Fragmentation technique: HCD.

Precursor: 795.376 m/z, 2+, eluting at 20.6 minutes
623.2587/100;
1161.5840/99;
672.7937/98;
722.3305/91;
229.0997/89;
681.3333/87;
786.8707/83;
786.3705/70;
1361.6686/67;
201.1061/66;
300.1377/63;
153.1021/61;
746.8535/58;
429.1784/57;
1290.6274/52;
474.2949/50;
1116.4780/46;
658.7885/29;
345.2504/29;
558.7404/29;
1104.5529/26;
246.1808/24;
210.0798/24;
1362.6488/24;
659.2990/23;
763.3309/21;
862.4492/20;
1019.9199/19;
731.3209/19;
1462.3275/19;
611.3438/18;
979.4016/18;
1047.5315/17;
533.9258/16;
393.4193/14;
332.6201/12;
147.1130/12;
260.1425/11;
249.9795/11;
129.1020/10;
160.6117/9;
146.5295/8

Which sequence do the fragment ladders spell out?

With a charge of 2+, the precursor at m/z 795.376 amounts to 1588.737 Da as a neutral molecule.

y-ion series, C-terminus onward, starting at 19.018 (water plus a proton):
y1 147.1130: +128.0952 = K
y2 246.1808: +99.0678 = V
y3 345.2504: +99.0696 = V
y4 474.2949: +129.0445 = E
y5 611.3438: +137.0489 = H
y7 862.4492: +251.1054 = a gap that fits H + N (order open)
y9 1047.5315: +185.0823 = a gap that fits A + N, or G + Q (order open)
y10 1104.5529: +57.0214 = G
y11 1161.5840: +57.0311 = G
y12 1290.6274: +129.0434 = E
y13 1361.6686: +71.0412 = A
Last y ion to MH+: 228.08 = a gap that fits M + P, or N + N (order open)

Beginning at a proton (1.007), read the b ions from the N-terminus:
b2 229.0997: +228.0924 = a gap that fits D + L/I, or E + V, or M + P, or N + N (order open)
b3 300.1377: +71.0380 = A
b4 429.1784: +129.0407 = E
b? 979.4016: +550.2232 = unidentified residues
b? 1116.4780: +137.0764 = H

Combined: <gap 228.0924>AEGG<gap 185.0823><gap 251.1054>HEVVK. These steps give only the mass of each gap.

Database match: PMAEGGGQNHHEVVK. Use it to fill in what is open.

- PM: calculated 228.093, observed 228.0924
- GQ: calculated 185.080, observed 185.0823
- NH: calculated 251.102, observed 251.1054
Calculated mass 1588.742 Da; observed 1588.737 Da.

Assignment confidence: 99%
Peaks accounted for:
623.2587  b12²⁺
1161.5840  y11
672.7937  b13²⁺
722.3305  b14²⁺
229.0997  b2
681.3333  y13²⁺
786.8707  precursor-NH3²⁺
786.3705  precursor-H2O²⁺
1361.6686  y13
201.1061  a2
300.1377  b3
746.8535  y14²⁺
429.1784  b4
1290.6274  y12
474.2949  y4
1116.4780  b11
345.2504  y3
558.7404  b11²⁺
1104.5529  y10
246.1808  y2
862.4492  y7
611.3438  y5
979.4016  b10
1047.5315  y9
147.1130  y1
129.1020  y1-H2O